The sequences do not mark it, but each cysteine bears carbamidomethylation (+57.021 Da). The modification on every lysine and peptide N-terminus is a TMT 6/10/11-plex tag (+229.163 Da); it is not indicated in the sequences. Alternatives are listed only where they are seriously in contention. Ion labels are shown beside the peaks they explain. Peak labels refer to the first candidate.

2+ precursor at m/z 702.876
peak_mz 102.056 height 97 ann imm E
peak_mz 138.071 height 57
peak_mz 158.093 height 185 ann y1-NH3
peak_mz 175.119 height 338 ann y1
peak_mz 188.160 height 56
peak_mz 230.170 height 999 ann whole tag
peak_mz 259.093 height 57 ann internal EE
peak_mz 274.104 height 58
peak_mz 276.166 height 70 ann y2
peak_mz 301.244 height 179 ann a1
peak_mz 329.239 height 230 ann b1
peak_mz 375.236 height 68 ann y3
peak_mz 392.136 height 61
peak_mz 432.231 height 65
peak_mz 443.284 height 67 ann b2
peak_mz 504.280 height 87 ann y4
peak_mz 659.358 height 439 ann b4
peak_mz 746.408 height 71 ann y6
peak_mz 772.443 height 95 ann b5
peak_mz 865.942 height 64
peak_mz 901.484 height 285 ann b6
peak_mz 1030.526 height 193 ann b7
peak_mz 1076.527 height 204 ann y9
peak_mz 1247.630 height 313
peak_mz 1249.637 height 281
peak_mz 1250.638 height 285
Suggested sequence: VNSELEEVTR
How sure: 99%
Modifications: only the fixed ones
Monoisotopic mass: 1403.7459 Da
Matched intensity: 75%
Bonds covered: 8 of 9
Protein match: Lamin-B2 (lmnb2, B3DFN3)
Location: 104-113
Organism: Danio rerio
Precursor neutral mass: 1403.737 Da

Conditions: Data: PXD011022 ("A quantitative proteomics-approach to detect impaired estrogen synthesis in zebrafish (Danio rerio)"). The origin of the sample is Danio rerio. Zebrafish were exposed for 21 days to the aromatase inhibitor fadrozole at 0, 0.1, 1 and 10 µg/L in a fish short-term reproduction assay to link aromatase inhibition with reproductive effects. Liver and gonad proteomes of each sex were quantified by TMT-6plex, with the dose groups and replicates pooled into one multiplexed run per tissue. Conditions of this sample: material: testis; time: 21 days exposure. The proteins had been digested by trypsin. The instrument was Q Exactive.